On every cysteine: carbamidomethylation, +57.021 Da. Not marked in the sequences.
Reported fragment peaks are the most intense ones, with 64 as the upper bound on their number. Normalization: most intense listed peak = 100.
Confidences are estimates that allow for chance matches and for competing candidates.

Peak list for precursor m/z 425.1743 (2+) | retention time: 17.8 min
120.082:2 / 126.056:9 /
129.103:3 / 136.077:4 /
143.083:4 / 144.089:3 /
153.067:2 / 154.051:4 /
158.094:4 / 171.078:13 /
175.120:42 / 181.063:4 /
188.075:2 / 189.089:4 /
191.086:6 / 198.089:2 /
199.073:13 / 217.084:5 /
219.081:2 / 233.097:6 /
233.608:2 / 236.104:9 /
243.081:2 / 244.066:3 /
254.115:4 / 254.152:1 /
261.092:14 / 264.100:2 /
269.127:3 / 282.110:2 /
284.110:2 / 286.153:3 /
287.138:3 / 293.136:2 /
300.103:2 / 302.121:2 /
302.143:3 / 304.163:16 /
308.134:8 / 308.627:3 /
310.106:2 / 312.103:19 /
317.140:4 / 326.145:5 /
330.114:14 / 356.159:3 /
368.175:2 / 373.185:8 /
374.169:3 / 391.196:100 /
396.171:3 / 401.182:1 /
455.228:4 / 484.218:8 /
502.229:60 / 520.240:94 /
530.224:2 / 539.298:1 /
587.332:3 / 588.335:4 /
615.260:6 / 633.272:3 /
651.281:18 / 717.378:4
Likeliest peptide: (pyro)-QSMESER, 99%
Modified residues: cyclisation to pyroglutamate on the N-terminus
Monoisotopic mass: 848.3334 Da
Precursor error: +0.7 ppm
Intensity explained: 79%
Bond coverage: 5 of 6
Observed mass: 848.334 Da
Residues whose order the peaks leave open: Q1-S2
Interpreted peaks: 158.09 is y1-NH3 | 171.08 is a2 | 175.12 is y1 | 181.06 is b2-H2O | 189.09 is internal ES-CO | 191.09 is internal SM-CO | 199.07 is b2 | 217.08 is internal ES | 219.08 is internal SM | 233.10 is internal ME-CO | 243.08 is internal ME-H2O | 261.09 is internal ME | 286.15 is y2-H2O | 287.14 is y2-NH3 | 302.12 is a3 | 304.16 is y2 | 312.10 is b3-H2O | 317.14 is y5-H2O 2+ | 326.15 is y5 2+ | 330.11 is b3 | 373.19 is y3-H2O | 374.17 is y3-NH3 | 391.20 is y3 | 502.23 is y4-H2O | 520.24 is y4 | 633.27 is y5-H2O | 651.28 is y5

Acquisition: Proteins were cut into peptides with trypsin. The measurements used Orbitrap Exploris 480 as the mass spectrometer and HCD for fragmentation.